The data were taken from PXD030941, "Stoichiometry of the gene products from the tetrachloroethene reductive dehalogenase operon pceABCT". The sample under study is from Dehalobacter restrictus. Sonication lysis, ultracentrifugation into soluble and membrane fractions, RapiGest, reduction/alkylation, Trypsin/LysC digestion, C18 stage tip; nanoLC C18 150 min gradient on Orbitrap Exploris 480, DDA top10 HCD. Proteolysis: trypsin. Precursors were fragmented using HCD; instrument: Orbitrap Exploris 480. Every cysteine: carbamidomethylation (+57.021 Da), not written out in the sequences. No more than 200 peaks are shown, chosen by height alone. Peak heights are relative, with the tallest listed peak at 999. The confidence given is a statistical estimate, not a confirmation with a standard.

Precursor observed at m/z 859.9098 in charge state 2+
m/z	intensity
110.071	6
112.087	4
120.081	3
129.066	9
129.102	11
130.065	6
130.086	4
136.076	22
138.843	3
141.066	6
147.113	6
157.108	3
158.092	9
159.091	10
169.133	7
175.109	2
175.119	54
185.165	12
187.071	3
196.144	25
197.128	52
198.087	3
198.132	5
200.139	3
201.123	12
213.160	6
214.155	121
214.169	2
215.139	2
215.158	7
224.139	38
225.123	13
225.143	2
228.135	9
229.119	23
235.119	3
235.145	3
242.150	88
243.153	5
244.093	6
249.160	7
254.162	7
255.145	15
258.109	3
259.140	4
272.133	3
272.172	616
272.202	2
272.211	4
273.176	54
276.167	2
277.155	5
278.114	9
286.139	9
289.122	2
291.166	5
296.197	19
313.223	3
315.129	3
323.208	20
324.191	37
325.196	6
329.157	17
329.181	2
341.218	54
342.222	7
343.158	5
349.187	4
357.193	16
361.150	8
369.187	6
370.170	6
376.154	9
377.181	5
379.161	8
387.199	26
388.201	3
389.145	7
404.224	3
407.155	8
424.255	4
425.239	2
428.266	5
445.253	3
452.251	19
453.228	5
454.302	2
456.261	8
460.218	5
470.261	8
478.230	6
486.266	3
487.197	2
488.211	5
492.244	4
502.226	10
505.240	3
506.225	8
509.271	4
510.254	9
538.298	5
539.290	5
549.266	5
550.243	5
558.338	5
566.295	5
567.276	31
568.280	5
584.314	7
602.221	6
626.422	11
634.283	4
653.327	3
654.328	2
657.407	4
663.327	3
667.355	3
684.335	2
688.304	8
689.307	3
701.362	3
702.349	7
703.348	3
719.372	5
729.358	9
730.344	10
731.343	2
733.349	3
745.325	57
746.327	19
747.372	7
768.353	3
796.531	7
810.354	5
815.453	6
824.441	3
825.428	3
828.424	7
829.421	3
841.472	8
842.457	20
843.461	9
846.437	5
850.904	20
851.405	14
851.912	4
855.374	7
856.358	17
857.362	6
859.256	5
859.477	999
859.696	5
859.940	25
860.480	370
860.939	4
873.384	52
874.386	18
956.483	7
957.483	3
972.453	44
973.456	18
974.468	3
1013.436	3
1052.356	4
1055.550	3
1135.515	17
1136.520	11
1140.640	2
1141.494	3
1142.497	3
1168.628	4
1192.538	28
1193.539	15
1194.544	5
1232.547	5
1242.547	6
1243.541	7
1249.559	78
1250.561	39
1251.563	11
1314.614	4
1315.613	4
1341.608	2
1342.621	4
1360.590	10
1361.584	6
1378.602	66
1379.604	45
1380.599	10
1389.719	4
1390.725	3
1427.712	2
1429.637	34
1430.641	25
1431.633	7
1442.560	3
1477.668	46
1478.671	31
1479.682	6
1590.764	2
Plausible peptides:
1. QLVEGGYVQGWDDPR - 0.99
Modified residues: none
Chemical formula: C76H111N21O25
Calculated mass: 1717.8060 Da
Precursor error: -0.6 ppm
Intensity explained: 54%
Source protein: Glutamine--tRNA ligase (glnS, A0A857DLR3)
Residues: 282-296
Species: Dehalobacter restrictus
Labelled peaks:
  112.087 imm. R-NH3
  136.076 imm. Y
  157.108 y1-H2O
  158.092 y1-NH3
  159.091 imm. W
  175.119 y1
  185.165 int. LV-CO
  187.071 int. EG
  200.139 int. VQ-CO
  201.123 int. VE-CO
  213.160 int. LV
  214.155 a2
  215.158 a2 M+1
  224.139 b2-H2O
  225.123 b2-NH3
  225.143 b2-H2O M+1
  228.135 int. VQ
  229.119 int. VE
  242.150 b2
  243.153 b2 M+1
  244.093 int. EGG
  254.162 y2-H2O
  255.145 y2-NH3
  272.172 y2
  273.176 y2 M+1
  278.114 int. GGY
  286.139 int. VEG
  313.223 a3
  323.208 b3-H2O
  324.191 b3-NH3
  325.196 b3-NH3 M+1
  341.218 b3
  342.222 b3 M+1
  343.158 int. VEGG
  369.187 y3-H2O
  370.170 y3-NH3
  377.181 int. GGYV
  387.199 y3
  388.201 y3 M+1
  407.155 int. EGGY
  452.251 b4-H2O
  470.261 b4
  502.226 y4
  509.271 b5-H2O
  510.254 b5-NH3
  566.295 b6-H2O
  567.276 b6-NH3
  568.280 b6-NH3 M+1
  688.304 y5
  689.307 y5 M+1
  719.372 a7
  729.358 b7-H2O
  730.344 b7-NH3
  731.343 b7-NH3 M+1
  745.325 y6
  746.327 y6 M+1
  747.372 b7
  828.424 b8-H2O
  829.421 b8-H2O M+1
  846.437 b8
  850.904 p-H2O++
  851.405 p-H2O++ M+1
  851.912 p-H2O++ M+2
  855.374 y7-H2O
  856.358 y7-NH3
  857.362 y7-NH3 M+1
  873.384 y7
  874.386 y7 M+1
  956.483 b9-H2O
  957.483 b9-H2O M+1
  972.453 y8
  973.456 y8 M+1
  974.468 y8 M+2
  1135.515 y9
  1136.520 y9 M+1
  1192.538 y10
  1193.539 y10 M+1
  1194.544 y10 M+2
  1249.559 y11
  1250.561 y11 M+1
  1251.563 y11 M+2
  1314.614 b12-H2O
  1315.613 b12-H2O M+1
  1360.590 y12-H2O
  1361.584 y12-H2O M+1
  1378.602 y12
  1379.604 y12 M+1
  1380.599 y12 M+2
  1429.637 b13-H2O
  1430.641 b13-H2O M+1
  1431.633 b13-H2O M+2
  1477.668 y13
  1478.671 y13 M+1
  1479.682 y13 M+2
  1590.764 y14